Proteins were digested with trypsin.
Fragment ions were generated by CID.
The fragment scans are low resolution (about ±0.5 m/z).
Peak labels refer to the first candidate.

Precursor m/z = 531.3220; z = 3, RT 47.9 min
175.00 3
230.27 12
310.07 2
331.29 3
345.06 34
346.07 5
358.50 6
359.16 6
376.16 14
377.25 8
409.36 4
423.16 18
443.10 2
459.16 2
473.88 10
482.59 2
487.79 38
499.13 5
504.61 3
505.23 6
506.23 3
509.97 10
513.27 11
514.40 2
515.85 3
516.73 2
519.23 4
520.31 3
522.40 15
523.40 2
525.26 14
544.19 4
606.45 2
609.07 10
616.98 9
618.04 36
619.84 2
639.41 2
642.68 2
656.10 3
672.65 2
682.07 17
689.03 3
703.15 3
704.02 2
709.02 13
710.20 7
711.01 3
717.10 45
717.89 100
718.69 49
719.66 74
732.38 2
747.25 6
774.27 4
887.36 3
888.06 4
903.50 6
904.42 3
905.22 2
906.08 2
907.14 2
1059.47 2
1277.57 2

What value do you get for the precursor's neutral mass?
Using (m/z − 1.00728) × 3, the mass is 1590.944 Da.

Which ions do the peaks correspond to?
376.16: y(1) +K(+229.16), 774.27: y(4) +RLE, 423.16: y(5)²⁺ +A, 747.25: b(4), 359.16: y(1)-NH3, 487.79: y(6)²⁺ or b(6)²⁺, 609.07: b(8)²⁺ or y(8)-H2O²⁺, 618.04: y(8)²⁺ or y(3), 525.26: parent-H2O³⁺

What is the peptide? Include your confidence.
- (+229.16)-QFIEARLEK(+229.16) - 0.99

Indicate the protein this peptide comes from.
DENN domain-containing protein 1C (DENND1C, Q8IV53, Homo sapiens), residues 386 to 394.

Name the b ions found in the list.
b4.

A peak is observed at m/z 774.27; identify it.
For m/z 774.27, the assignment is y(4): the last 4 residues (RLEK), charge 1+.